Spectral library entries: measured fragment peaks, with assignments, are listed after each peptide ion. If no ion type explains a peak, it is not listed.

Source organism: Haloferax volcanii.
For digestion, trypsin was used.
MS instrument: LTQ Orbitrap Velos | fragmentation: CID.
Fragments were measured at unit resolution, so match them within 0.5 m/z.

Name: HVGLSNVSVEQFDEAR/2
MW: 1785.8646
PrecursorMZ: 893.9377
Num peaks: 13
590.41 296 b6-H2O or y10²⁺
637.48 182 y5
690.54 315 b7-NH3
707.72 180 b7
765.43 239 y6
993.63 345 y8
1080.67 999 y9
1081.67 404 y9+i
1179.93 188 y10
1293.68 332 y11
1380.85 337 y12
1551.02 651 y14
1649.93 236 y15
Match confidence: 0.99

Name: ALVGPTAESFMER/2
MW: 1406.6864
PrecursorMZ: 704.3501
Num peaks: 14
284.32 212 b3
435.37 278 y3
477.07 293 y8-H2O²⁺
534.41 668 y9²⁺
539.44 197 b6
553.99 239 y10-H2O²⁺
563.11 520 y10²⁺
612.66 999 y11²⁺
669.47 505 y5
798.62 499 y6
869.55 450 y7
1067.58 675 y9
1068.76 382 y9+i
1124.74 503 y10
Match confidence: 0.99